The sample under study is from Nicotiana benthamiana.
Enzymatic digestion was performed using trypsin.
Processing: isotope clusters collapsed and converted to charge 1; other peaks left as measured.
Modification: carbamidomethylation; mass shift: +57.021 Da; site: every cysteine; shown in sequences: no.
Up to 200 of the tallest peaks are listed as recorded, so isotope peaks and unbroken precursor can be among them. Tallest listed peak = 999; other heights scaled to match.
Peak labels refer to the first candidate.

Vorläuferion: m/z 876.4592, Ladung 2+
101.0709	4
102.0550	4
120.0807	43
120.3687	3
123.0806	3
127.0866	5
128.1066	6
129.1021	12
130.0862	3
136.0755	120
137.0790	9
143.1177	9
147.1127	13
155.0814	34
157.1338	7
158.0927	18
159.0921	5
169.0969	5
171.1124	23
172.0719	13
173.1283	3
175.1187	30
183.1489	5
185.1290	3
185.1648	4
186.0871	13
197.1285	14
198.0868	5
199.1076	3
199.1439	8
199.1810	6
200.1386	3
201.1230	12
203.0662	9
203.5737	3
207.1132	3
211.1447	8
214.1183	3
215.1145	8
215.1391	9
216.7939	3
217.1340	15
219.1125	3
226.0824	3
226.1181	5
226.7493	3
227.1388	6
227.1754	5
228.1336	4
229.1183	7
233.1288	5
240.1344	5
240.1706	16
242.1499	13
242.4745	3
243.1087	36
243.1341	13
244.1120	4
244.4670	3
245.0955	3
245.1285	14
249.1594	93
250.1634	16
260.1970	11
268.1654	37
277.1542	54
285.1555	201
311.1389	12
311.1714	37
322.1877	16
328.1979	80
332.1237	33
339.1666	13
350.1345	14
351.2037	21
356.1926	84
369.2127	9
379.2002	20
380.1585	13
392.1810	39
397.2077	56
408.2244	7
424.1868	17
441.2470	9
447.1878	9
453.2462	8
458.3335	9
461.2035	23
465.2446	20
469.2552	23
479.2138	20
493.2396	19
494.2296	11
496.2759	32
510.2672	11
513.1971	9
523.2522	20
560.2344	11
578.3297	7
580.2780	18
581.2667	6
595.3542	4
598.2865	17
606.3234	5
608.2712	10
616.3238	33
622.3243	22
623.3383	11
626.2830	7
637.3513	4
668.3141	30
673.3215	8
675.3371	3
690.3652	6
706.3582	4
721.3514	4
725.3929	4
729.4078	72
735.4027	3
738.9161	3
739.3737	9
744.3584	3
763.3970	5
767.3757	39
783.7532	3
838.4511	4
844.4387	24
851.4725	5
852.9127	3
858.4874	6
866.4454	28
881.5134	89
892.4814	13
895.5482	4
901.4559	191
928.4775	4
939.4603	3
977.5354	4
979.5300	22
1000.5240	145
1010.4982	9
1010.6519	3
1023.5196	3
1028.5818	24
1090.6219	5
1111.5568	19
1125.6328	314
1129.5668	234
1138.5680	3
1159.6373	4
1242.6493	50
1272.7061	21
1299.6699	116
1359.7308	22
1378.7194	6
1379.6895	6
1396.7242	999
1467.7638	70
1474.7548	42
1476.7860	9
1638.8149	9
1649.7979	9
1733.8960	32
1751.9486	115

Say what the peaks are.
y1 (175.1187) | y2 (322.1877) | y3 (469.2552) | y4 (616.3238) | y5 (729.4078) | y6 (844.4387) | y7 (901.4559) | y8 (1000.5240) | y9 (1129.5668) | y10 (1242.6493) | y11 (1299.6699) | y12 (1396.7242) | y13 (1467.7638) | y15 (1638.8149) | b2 (171.1124) | b3 (285.1555) | b4 (356.1926) | b5 (453.2462) | b6 (510.2672) | y1-NH3 (158.0927) | y9-H2O (1111.5568) | y12-H2O (1378.7194) | y12-NH3 (1379.6895) | b4-NH3 (339.1666) | b6-NH3 (493.2396) | b7-NH3 (606.3234) | a2 (143.1177) | a4 (328.1979) | PG-CO internal (127.0866) | PG internal (155.0814) | AP internal (169.0969) | GN internal (172.0719) | NA internal (186.0871) | EV-CO internal (201.1230) | IE-CO internal (215.1391) | APG internal (226.1181) | EV internal (229.1183) | GNA internal (243.1087) | IE internal (243.1341) | PGI internal (268.1654) | PGIE internal (397.2077) | PGIEV internal (496.2759) | DIFF internal (523.2522) | imm E (102.0550) | imm F (120.0807) | GNA internal+i (244.1120)

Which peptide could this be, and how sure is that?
{"IGNAPGIEVGDIFFFR": "confident"}

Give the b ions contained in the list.
b2, b3, b4, b5 and b6.

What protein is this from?
Histone-lysine N-methyltransferase, H3 lysine-9 specific SUVH1 (SUVH1, Q93YF5, Nicotiana tabacum), residues 264 to 279; it is shared, with other genes numbering 2.

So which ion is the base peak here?
m/z: 1396.7242 | Ion: y12 | Description: the last 12 residues (PGIEVGDIFFFR), charge 1+